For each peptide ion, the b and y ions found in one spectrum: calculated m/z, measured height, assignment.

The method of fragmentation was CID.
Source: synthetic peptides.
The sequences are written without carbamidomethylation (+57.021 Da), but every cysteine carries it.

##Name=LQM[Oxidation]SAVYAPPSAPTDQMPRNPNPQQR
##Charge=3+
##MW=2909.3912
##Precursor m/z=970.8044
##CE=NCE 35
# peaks
  m/z: 547.254, y: 2, id: b5+
  m/z: 553.794, y: 1, id: y9++
  m/z: 646.323, y: 5, id: b6+
  m/z: 683.344, y: 2, id: y11++
  m/z: 791.381, y: 3, id: y13++
  m/z: 809.386, y: 4, id: b7+
  m/z: 839.908, y: 1, id: y14++
  m/z: 880.423, y: 18, id: b8+
  m/z: 918.942, y: 4, id: y16++
  m/z: 1015.995, y: 100, id: y18++
  m/z: 1051.513, y: 27, id: y19++
  m/z: 1133.045, y: 40, id: y20++
  m/z: 1135.041, y: 7, id: b21++
  m/z: 1182.579, y: 21, id: y21++
  m/z: 1218.098, y: 4, id: y22++
  m/z: 1261.614, y: 5, id: y23++
  m/z: 1335.132, y: 4, id: y24++
  m/z: 1365.680, y: 1, id: y11+
END

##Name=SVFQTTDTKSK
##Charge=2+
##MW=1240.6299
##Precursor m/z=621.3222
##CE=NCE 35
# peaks
  m/z: 187.108, y: 2, id: b2+
  m/z: 234.145, y: 4, id: y2+
  m/z: 289.661, y: 1, id: y5++
  m/z: 334.176, y: 5, id: b3+
  m/z: 362.240, y: 3, id: y3+
  m/z: 462.235, y: 4, id: b4+
  m/z: 463.287, y: 13, id: y4+
  m/z: 504.753, y: 1, id: b9++
  m/z: 528.272, y: 100, id: y9++
  m/z: 548.269, y: 2, id: b10++
  m/z: 563.282, y: 30, id: b5+
  m/z: 577.806, y: 7, id: y10++
  m/z: 578.314, y: 10, id: y5+
  m/z: 679.362, y: 21, id: y6+
  m/z: 779.357, y: 5, id: b7+
  m/z: 780.410, y: 39, id: y7+
  m/z: 880.405, y: 3, id: b8+
  m/z: 908.468, y: 8, id: y8+
  m/z: 1008.500, y: 2, id: b9+
  m/z: 1055.537, y: 17, id: y9+
  m/z: 1095.532, y: 8, id: b10+
END

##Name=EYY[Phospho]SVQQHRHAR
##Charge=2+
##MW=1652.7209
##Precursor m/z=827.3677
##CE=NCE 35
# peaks
  m/z: 246.156, y: 13, id: y2+
  m/z: 383.215, y: 100, id: y3+
  m/z: 402.720, y: 8, id: y6++
  m/z: 466.750, y: 60, id: y7++
  m/z: 516.284, y: 26, id: y8++
  m/z: 539.316, y: 56, id: y4+
  m/z: 559.800, y: 46, id: y9++
  m/z: 636.264, y: 9, id: b9++
  m/z: 676.375, y: 73, id: y5+
  m/z: 681.315, y: 39, id: y10++
  m/z: 722.243, y: 28, id: b5+
  m/z: 740.312, y: 48, id: b11++
  m/z: 762.846, y: 100, id: y11++
  m/z: 804.434, y: 67, id: y6+
  m/z: 850.302, y: 6, id: b6+
  m/z: 932.492, y: 4, id: y7+
  m/z: 978.360, y: 5, id: b7+
  m/z: 1115.419, y: 6, id: b8+
  m/z: 1271.521, y: 5, id: b9+
  m/z: 1408.579, y: 4, id: b10+
  m/z: 1479.616, y: 40, id: b11+
END

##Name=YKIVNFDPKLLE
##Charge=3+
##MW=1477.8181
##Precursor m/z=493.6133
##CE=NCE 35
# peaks
  m/z: 148.060, y: 7, id: y1+
  m/z: 261.145, y: 3, id: y2+
  m/z: 292.166, y: 13, id: b2+
  m/z: 300.192, y: 28, id: y5++
  m/z: 309.684, y: 4, id: b5++
  m/z: 357.705, y: 7, id: y6++
  m/z: 374.229, y: 4, id: y3+
  m/z: 383.218, y: 6, id: b6++
  m/z: 405.250, y: 4, id: b3+
  m/z: 431.239, y: 7, id: y7++
  m/z: 440.732, y: 98, id: b7++
  m/z: 502.324, y: 2, id: y4+
  m/z: 504.318, y: 14, id: b4+
  m/z: 537.795, y: 1, id: y9++
  m/z: 553.306, y: 2, id: b9++
  m/z: 594.337, y: 3, id: y10++
  m/z: 599.376, y: 100, id: y5+
  m/z: 609.848, y: 9, id: b10++
  m/z: 618.361, y: 7, id: b5+
  m/z: 658.385, y: 4, id: y11++
  m/z: 666.390, y: 68, id: b11++
  m/z: 714.403, y: 15, id: y6+
  m/z: 765.429, y: 5, id: b6+
  m/z: 861.472, y: 3, id: y7+
  m/z: 880.456, y: 9, id: b7+
END

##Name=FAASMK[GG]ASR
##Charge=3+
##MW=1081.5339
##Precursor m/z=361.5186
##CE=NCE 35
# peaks
  m/z: 175.119, y: 4, id: y1+
  m/z: 219.113, y: 27, id: b2+
  m/z: 262.151, y: 12, id: y2+
  m/z: 288.167, y: 21, id: y4++
  m/z: 290.150, y: 5, id: b3+
  m/z: 333.188, y: 38, id: y3+
  m/z: 353.687, y: 12, id: y5++
  m/z: 375.684, y: 12, id: b6++
  m/z: 377.182, y: 3, id: b4+
  m/z: 397.203, y: 15, id: y6++
  m/z: 411.202, y: 3, id: b7++
  m/z: 432.721, y: 100, id: y7++
  m/z: 468.240, y: 18, id: y8++
  m/z: 508.222, y: 4, id: b5+
  m/z: 575.326, y: 4, id: y4+
END

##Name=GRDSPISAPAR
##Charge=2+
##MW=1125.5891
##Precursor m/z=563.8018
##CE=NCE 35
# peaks
  m/z: 175.119, y: 16, id: y1+
  m/z: 214.130, y: 16, id: b2+
  m/z: 246.156, y: 1, id: y2+
  m/z: 257.124, y: 12, id: b5++
  m/z: 313.666, y: 2, id: b6++
  m/z: 329.157, y: 55, id: b3+
  m/z: 343.209, y: 28, id: y3+
  m/z: 356.211, y: 7, id: y7++
  m/z: 357.182, y: 1, id: b7++
  m/z: 392.701, y: 2, id: b8++
  m/z: 399.727, y: 4, id: y8++
  m/z: 414.246, y: 19, id: y4+
  m/z: 416.189, y: 15, id: b4+
  m/z: 441.227, y: 1, id: b9++
  m/z: 476.746, y: 1, id: b10++
  m/z: 501.278, y: 40, id: y5+
  m/z: 513.242, y: 2, id: b5+
  m/z: 535.291, y: 6, id: y10++
  m/z: 614.362, y: 11, id: y6+
  m/z: 626.326, y: 15, id: b6+
  m/z: 711.415, y: 83, id: y7+
  m/z: 713.358, y: 16, id: b7+
  m/z: 784.395, y: 73, id: b8+
  m/z: 798.447, y: 100, id: y8+
  m/z: 913.474, y: 52, id: y9+
  m/z: 952.485, y: 43, id: b10+
END

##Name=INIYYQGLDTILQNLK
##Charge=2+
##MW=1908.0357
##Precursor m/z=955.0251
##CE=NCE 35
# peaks
  m/z: 341.218, y: 6, id: b3+
  m/z: 374.240, y: 14, id: y3+
  m/z: 502.298, y: 19, id: y4+
  m/z: 504.282, y: 8, id: b4+
  m/z: 615.382, y: 53, id: y5+
  m/z: 667.345, y: 12, id: b5+
  m/z: 703.388, y: 4, id: y12++
  m/z: 728.466, y: 13, id: y6+
  m/z: 784.920, y: 9, id: y13++
  m/z: 795.404, y: 31, id: b6+
  m/z: 829.514, y: 21, id: y7+
  m/z: 841.462, y: 20, id: y14++
  m/z: 852.425, y: 10, id: b7+
  m/z: 898.483, y: 7, id: y15++
  m/z: 944.541, y: 42, id: y8+
  m/z: 965.509, y: 8, id: b8+
  m/z: 1057.625, y: 18, id: y9+
  m/z: 1080.536, y: 11, id: b9+
  m/z: 1114.647, y: 100, id: y10+
  m/z: 1181.584, y: 10, id: b10+
  m/z: 1242.705, y: 45, id: y11+
  m/z: 1294.668, y: 25, id: b11+
  m/z: 1405.769, y: 53, id: y12+
  m/z: 1407.752, y: 16, id: b12+
  m/z: 1535.810, y: 16, id: b13+
  m/z: 1568.832, y: 24, id: y13+
  m/z: 1649.853, y: 7, id: b14+
  m/z: 1681.916, y: 4, id: y14+
  m/z: 1762.937, y: 9, id: b15+
END

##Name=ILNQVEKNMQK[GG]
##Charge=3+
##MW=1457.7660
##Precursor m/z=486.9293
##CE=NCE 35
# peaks
  m/z: 227.175, y: 16, id: b2+
  m/z: 260.631, y: 3, id: y3++
  m/z: 261.156, y: 18, id: y1+
  m/z: 341.218, y: 3, id: b3+
  m/z: 381.700, y: 2, id: y5++
  m/z: 389.214, y: 6, id: y2+
  m/z: 413.245, y: 3, id: b7++
  m/z: 446.221, y: 5, id: y6++
  m/z: 469.277, y: 15, id: b4+
  m/z: 470.267, y: 10, id: b8++
  m/z: 495.755, y: 4, id: y7++
  m/z: 520.255, y: 3, id: y3+
  m/z: 535.787, y: 4, id: b9++
  m/z: 559.785, y: 9, id: y8++
  m/z: 568.345, y: 6, id: b5+
  m/z: 599.816, y: 13, id: b10++
  m/z: 616.806, y: 100, id: y9++
  m/z: 634.298, y: 3, id: y4+
  m/z: 673.348, y: 87, id: y10++
  m/z: 697.388, y: 3, id: b6+
  m/z: 762.393, y: 2, id: y5+
  m/z: 825.483, y: 2, id: b7+
  m/z: 891.435, y: 2, id: y6+
  m/z: 939.526, y: 2, id: b8+
  m/z: 990.504, y: 3, id: y7+
END

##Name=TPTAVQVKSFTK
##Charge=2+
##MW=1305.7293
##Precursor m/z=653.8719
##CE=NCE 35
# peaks
  m/z: 199.108, y: 7, id: b2+
  m/z: 248.160, y: 12, id: y2+
  m/z: 300.155, y: 9, id: b3+
  m/z: 355.216, y: 2, id: y6++
  m/z: 371.193, y: 28, id: b4+
  m/z: 395.229, y: 10, id: y3+
  m/z: 413.245, y: 3, id: b8++
  m/z: 419.245, y: 3, id: y7++
  m/z: 456.761, y: 1, id: b9++
  m/z: 468.779, y: 17, id: y8++
  m/z: 470.261, y: 32, id: b5+
  m/z: 482.261, y: 85, id: y4+
  m/z: 504.298, y: 11, id: y9++
  m/z: 530.295, y: 6, id: b10++
  m/z: 554.822, y: 94, id: y10++
  m/z: 580.819, y: 24, id: b11++
  m/z: 598.320, y: 23, id: b6+
  m/z: 603.348, y: 87, id: y11++
  m/z: 610.356, y: 73, id: y5+
  m/z: 697.388, y: 37, id: b7+
  m/z: 709.424, y: 49, id: y6+
  m/z: 825.483, y: 21, id: b8+
  m/z: 837.483, y: 100, id: y7+
  m/z: 912.515, y: 6, id: b9+
  m/z: 936.551, y: 80, id: y8+
  m/z: 1007.588, y: 51, id: y9+
  m/z: 1059.583, y: 16, id: b10+
  m/z: 1108.636, y: 43, id: y10+
  m/z: 1160.631, y: 23, id: b11+
  m/z: 1205.689, y: 1, id: y11+
END

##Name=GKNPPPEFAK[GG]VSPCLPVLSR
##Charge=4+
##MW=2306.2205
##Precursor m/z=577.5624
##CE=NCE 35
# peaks
  m/z: 175.119, y: 1, id: y1+
  m/z: 186.124, y: 1, id: b2+
  m/z: 199.113, y: 1, id: b4++
  m/z: 262.151, y: 2, id: y2+
  m/z: 286.182, y: 58, id: y5++
  m/z: 296.166, y: 2, id: b6++
  m/z: 300.167, y: 2, id: b3+
  m/z: 342.724, y: 4, id: y6++
  m/z: 360.687, y: 6, id: b7++
  m/z: 375.235, y: 17, id: y3+
  m/z: 427.231, y: 2, id: b11+++
  m/z: 434.222, y: 6, id: b8++
  m/z: 456.242, y: 1, id: b12+++
  m/z: 457.259, y: 1, id: y11+++
  m/z: 469.740, y: 11, id: b9++
  m/z: 471.266, y: 23, id: y8++
  m/z: 474.303, y: 11, id: y4+
  m/z: 480.938, y: 2, id: y12+++
  m/z: 488.593, y: 2, id: b13+++
  m/z: 494.272, y: 6, id: b5+
  m/z: 514.781, y: 14, id: y9++
  m/z: 529.961, y: 13, id: y13+++
  m/z: 541.936, y: 29, id: b14+++
  m/z: 564.316, y: 28, id: y10++
  m/z: 571.356, y: 100, id: y5+
  m/z: 572.975, y: 2, id: y14+++
  m/z: 591.325, y: 14, id: b6+
  m/z: 605.326, y: 2, id: y15+++
  m/z: 611.982, y: 7, id: b16+++
  m/z: 637.677, y: 4, id: y16+++
  m/z: 640.343, y: 18, id: b11++
  m/z: 645.005, y: 6, id: b17+++
  m/z: 670.028, y: 4, id: y17+++
  m/z: 682.700, y: 6, id: b18+++
  m/z: 683.859, y: 9, id: b12++
  m/z: 684.440, y: 13, id: y6+
  m/z: 685.385, y: 17, id: y11++
  m/z: 708.042, y: 4, id: y18+++
  m/z: 711.710, y: 1, id: b19+++
  m/z: 720.367, y: 19, id: b7+
  m/z: 732.386, y: 4, id: b13++
  m/z: 750.740, y: 1, id: y19+++
  m/z: 794.437, y: 9, id: y13++
  m/z: 812.401, y: 32, id: b14++
  m/z: 858.959, y: 1, id: y14++
  m/z: 867.436, y: 2, id: b8+
  m/z: 868.943, y: 85, id: b15++
  m/z: 907.485, y: 1, id: y15++
  m/z: 938.473, y: 1, id: b9+
  m/z: 941.524, y: 1, id: y8+
  m/z: 967.004, y: 1, id: b17++
END

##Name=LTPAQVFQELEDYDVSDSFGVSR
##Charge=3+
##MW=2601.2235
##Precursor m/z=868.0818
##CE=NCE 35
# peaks
  m/z: 262.151, y: 18, id: y2+
  m/z: 312.192, y: 2, id: b3+
  m/z: 326.674, y: 3, id: y6++
  m/z: 361.219, y: 10, id: y3+
  m/z: 383.229, y: 6, id: b4+
  m/z: 384.188, y: 2, id: y7++
  m/z: 418.241, y: 26, id: y4+
  m/z: 427.704, y: 2, id: y8++
  m/z: 477.238, y: 3, id: y9++
  m/z: 511.287, y: 12, id: b5+
  m/z: 534.751, y: 3, id: y10++
  m/z: 565.309, y: 33, id: y5+
  m/z: 610.356, y: 32, id: b6+
  m/z: 616.283, y: 6, id: y11++
  m/z: 652.341, y: 27, id: y6+
  m/z: 673.797, y: 4, id: y12++
  m/z: 738.318, y: 16, id: y13++
  m/z: 757.424, y: 21, id: b7+
  m/z: 767.368, y: 46, id: y7+
  m/z: 794.860, y: 14, id: y14++
  m/z: 854.400, y: 100, id: y8+
  m/z: 859.381, y: 42, id: y15++
  m/z: 885.483, y: 17, id: b8+
  m/z: 923.411, y: 14, id: y16++
  m/z: 953.469, y: 23, id: y9+
  m/z: 996.945, y: 19, id: y17++
  m/z: 1014.525, y: 17, id: b9+
  m/z: 1046.479, y: 12, id: y18++
  m/z: 1068.496, y: 28, id: y10+
  m/z: 1110.508, y: 20, id: y19++
  m/z: 1127.609, y: 27, id: b10+
  m/z: 1194.553, y: 13, id: y21++
  m/z: 1231.559, y: 5, id: y11+
  m/z: 1245.077, y: 4, id: y22++
  m/z: 1256.652, y: 21, id: b11+
  m/z: 1346.586, y: 4, id: y12+
  m/z: 1371.679, y: 14, id: b12+
  m/z: 1475.629, y: 4, id: y13+
  m/z: 1534.742, y: 11, id: b13+
  m/z: 1588.713, y: 1, id: y14+
  m/z: 1649.769, y: 6, id: b14+
  m/z: 1748.838, y: 5, id: b15+
END

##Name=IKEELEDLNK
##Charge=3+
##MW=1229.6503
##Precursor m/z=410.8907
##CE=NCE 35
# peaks
  m/z: 147.113, y: 4, id: y1+
  m/z: 242.186, y: 7, id: b2+
  m/z: 245.137, y: 7, id: y4++
  m/z: 250.639, y: 1, id: b4++
  m/z: 261.156, y: 13, id: y2+
  m/z: 307.181, y: 38, id: b5++
  m/z: 309.658, y: 6, id: y5++
  m/z: 366.200, y: 10, id: y6++
  m/z: 371.229, y: 2, id: b3+
  m/z: 371.703, y: 52, id: b6++
  m/z: 374.240, y: 20, id: y3+
  m/z: 429.216, y: 18, id: b7++
  m/z: 489.267, y: 100, id: y4+
  m/z: 495.243, y: 7, id: y8++
  m/z: 500.271, y: 17, id: b4+
  m/z: 542.780, y: 3, id: b9++
  m/z: 559.290, y: 50, id: y9++
  m/z: 613.356, y: 18, id: b5+
  m/z: 618.309, y: 50, id: y5+
  m/z: 731.393, y: 2, id: y6+
  m/z: 742.398, y: 4, id: b6+
  m/z: 857.425, y: 2, id: b7+
END